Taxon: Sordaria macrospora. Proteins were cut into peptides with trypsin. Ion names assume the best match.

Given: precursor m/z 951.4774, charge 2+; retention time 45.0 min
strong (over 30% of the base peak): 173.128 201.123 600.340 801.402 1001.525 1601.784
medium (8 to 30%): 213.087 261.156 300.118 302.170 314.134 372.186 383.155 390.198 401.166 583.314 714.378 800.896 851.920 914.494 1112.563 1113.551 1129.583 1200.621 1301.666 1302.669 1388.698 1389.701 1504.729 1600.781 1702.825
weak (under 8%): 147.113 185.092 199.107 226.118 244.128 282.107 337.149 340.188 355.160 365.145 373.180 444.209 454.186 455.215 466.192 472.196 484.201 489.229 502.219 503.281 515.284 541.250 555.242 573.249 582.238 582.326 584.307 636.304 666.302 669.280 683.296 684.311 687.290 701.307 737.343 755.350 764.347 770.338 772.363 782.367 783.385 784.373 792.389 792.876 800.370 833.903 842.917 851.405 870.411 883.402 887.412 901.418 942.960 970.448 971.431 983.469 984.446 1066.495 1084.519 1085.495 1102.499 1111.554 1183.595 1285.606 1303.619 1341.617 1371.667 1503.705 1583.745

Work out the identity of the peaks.
y1 at 147.113, y2 at 261.156, y3 at 390.198, y4 at 503.281, y5 at 600.340, y6 at 714.378, y7 at 801.402, y8 at 914.494, y9 at 1001.525, y10 at 1129.583, y11 at 1200.621, y12 at 1301.666, y13 at 1388.698, y15 at 1600.781, y15^2+ at 800.896, b2 at 201.123, b3 at 302.170, b9 at 901.418, y2-NH3 at 244.128, y3-H2O at 372.186, y5-H2O at 582.326, y5-NH3 at 583.314, y10-NH3 at 1112.563, y11-NH3 at 1183.595, y13-NH3 at 1371.667, y15-NH3 at 1583.745, b7-H2O at 684.311, b8-H2O at 755.350, b10-H2O at 970.448, b10-NH3 at 971.431, b11-NH3 at 1084.519, a2 at 173.128, prec-NH3^2+ at 942.960, int(PD-CO) at 185.092, int(TP) at 199.107, int(PD) at 213.087, int(PDS-H2O) at 282.107, int(PDS) at 300.118, int(TPD) at 314.134, int(PLE) at 340.188, int(TPDS) at 401.166, y12 isotope at 1302.669, y13 isotope at 1389.701

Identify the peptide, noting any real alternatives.
TVTPDSTAQSISNPLENK
Confidence: almost certain
Runners-up: none